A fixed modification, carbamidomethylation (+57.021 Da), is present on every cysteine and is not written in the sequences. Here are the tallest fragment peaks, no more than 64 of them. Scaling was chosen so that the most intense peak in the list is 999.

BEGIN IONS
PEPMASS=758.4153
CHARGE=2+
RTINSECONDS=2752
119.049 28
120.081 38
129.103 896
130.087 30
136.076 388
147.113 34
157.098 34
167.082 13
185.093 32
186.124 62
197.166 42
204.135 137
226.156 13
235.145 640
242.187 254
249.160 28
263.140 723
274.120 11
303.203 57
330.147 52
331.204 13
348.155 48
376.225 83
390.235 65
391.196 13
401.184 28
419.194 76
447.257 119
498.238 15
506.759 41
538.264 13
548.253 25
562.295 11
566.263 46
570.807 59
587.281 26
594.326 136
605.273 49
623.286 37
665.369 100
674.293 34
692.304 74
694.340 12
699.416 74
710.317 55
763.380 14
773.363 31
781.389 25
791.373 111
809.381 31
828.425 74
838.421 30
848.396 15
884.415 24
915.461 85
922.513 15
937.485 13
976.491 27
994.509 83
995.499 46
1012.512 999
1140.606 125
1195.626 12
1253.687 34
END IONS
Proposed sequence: VYLKPSYAFGSVGK
Certainty: confident, 99%
Modified residues: none
Calculated monoisotopic mass: 1514.8133 Da
Precursor error: +1.8 ppm
Cleavages seen: 12 of 13
Source protein: Peptidyl-prolyl cis-trans isomerase FKBP4 (FKBP4, Q02790)
Neutral mass: 1514.816 Da
Fragment assignments: imm(F) (120.081), y1-H2O (129.103), y1-NH3 (130.087), imm(Y) (136.076), y1 (147.113), int VG (157.098), int PS-H2O (167.082), int PS (185.093), y2-H2O (186.124), y2 (204.135), int KP (226.156), a2 (235.145), int LK (242.187), b2 (263.140), y3 (303.203), int PSY-H2O (330.147), int PSY (348.155), b3 (376.225), y4 (390.235), int FGSV (391.196), int PSYA (419.194), y5 (447.257), y10²⁺ (506.759), y11-NH3²⁺ (562.295), int PSYAF (566.263), y11²⁺ (570.807), y6 (594.326), int PSYAFG (623.286), y7 (665.369), y8 (828.425), y9 (915.461), b8 (922.513), y10-H2O (994.509), y10 (1012.512), y11 (1140.606), b11-H2O (1195.626), y12 (1253.687)

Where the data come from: Species: Homo sapiens. Note that fragmentation was by HCD.